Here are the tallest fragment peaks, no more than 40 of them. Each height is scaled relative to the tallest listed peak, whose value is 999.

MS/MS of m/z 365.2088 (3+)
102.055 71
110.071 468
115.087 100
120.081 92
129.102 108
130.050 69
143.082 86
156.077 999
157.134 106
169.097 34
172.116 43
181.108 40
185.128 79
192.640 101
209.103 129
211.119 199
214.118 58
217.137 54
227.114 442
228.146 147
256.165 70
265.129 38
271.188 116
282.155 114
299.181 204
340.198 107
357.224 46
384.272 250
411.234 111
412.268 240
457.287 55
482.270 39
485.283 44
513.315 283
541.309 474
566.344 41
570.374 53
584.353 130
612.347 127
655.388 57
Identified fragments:
ion	m/z
y1	156.077
b5	541.309
immonium H	110.071
y2	227.114
a5	513.315
a4	384.272
b4	412.268
b3	299.181
b2-NH3	211.119
b2	228.146
a6	584.353
y2-H2O	209.103
b6	612.347
a3	271.188
b3-NH3	282.155
y4	411.234
y3	340.198
int AL-CO	157.134
int AA-CO	115.087
int AA	143.082
int AL	185.128
immonium E	102.055
int AAL	256.165
int AAA	214.118
y5	482.270
Best match: ARALEAAALAH, probability 0.99
Modifications: none | Formula: C47H80N16O14 | Theoretical neutral mass: 1092.6040 Da | Precursor mass error: +0.5 ppm | Backbone bonds with an ion: 9 of 10 | Neutral mass: 1092.605 Da | Residues the ladder does not order: A1-R2

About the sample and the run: Sample conditions: run type: standard. Spectra were acquired by HCD fragmentation. The sample consists of synthetic peptides.